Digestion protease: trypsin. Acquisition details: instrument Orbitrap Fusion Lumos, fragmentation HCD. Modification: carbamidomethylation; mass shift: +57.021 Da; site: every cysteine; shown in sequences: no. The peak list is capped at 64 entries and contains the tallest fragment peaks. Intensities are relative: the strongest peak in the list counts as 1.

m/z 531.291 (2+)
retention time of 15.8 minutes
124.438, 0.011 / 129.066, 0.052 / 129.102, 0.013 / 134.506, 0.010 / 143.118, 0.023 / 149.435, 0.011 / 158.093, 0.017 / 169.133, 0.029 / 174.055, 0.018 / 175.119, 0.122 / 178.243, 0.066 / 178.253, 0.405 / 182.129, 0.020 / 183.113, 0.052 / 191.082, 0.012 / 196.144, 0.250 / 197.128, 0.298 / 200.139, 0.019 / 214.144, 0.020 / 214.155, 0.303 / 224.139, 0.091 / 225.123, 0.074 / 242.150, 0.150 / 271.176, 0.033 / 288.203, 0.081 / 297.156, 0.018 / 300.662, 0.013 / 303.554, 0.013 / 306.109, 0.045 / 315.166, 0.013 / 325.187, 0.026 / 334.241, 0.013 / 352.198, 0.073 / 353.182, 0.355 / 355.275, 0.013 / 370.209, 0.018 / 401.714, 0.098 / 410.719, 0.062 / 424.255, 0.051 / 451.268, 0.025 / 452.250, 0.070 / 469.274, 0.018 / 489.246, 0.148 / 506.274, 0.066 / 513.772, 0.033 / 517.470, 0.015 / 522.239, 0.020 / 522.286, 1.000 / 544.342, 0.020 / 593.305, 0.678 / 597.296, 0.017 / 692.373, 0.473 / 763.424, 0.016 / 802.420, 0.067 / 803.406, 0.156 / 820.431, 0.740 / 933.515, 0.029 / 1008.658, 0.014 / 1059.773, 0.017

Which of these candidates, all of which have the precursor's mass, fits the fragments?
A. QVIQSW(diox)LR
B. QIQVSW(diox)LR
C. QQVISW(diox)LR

Choose B, QIQVSW(diox)LR.

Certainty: very likely
Peak identities:
175.119	y1
288.203	y2
506.274	y3
593.305	y4
297.156	y4++
692.373	y5
820.431	y6
410.719	y6++
933.515	y7
242.150	b2
370.209	b3
469.274	b4
158.093	y1-NH3
271.176	y2-NH3
489.246	y3-NH3
802.420	y6-H2O
803.406	y6-NH3
401.714	y6-H2O++
224.139	b2-H2O
225.123	b2-NH3
352.198	b3-H2O
353.182	b3-NH3
451.268	b4-H2O
452.250	b4-NH3
214.155	a2
522.286	p-H2O++
306.109	internal-SW(diox)
315.166	internal-QVS